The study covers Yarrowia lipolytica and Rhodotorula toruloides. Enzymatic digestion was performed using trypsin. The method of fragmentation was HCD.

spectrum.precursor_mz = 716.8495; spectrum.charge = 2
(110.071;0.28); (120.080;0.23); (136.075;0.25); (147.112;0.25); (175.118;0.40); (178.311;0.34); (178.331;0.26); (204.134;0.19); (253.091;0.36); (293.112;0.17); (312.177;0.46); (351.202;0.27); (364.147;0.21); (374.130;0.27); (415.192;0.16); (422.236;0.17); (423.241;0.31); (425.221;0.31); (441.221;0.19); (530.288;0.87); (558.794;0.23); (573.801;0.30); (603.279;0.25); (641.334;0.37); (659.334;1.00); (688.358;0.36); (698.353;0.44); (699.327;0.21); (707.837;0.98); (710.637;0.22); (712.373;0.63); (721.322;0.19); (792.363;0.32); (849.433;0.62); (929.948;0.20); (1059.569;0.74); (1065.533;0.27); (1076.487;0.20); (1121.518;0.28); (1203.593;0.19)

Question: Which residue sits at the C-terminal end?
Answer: R (arginine).

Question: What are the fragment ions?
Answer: y1+ +R = 175.118, y2+ +H = 312.177, y3+ +E = 441.221, y5+ +SL = 641.334, y6+ +A = 712.373, y7+ +H = 849.433, y7++ = 425.221, y9+ +PL = 1059.569, y9++ = 530.288, y10++ +S = 573.801, y12++ +GN = 659.334, b4+ = 374.130, b7+ +PLH = 721.322, b8+ +A = 792.363, b11+ +SLE = 1121.518, p-H2O++ = 707.837, Imm-H = 110.071

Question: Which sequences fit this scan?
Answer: DGNSPLHASLEHR (confident)

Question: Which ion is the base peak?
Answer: That's y12++ at m/z 659.334, in other words the last 12 residues (GNSPLHASLEHR), charge 2+.

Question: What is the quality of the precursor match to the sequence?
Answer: The theoretical value, m/z 716.8500, yields a relative error of -0.7 ppm.

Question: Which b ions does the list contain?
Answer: b4, b7, b8 and b11.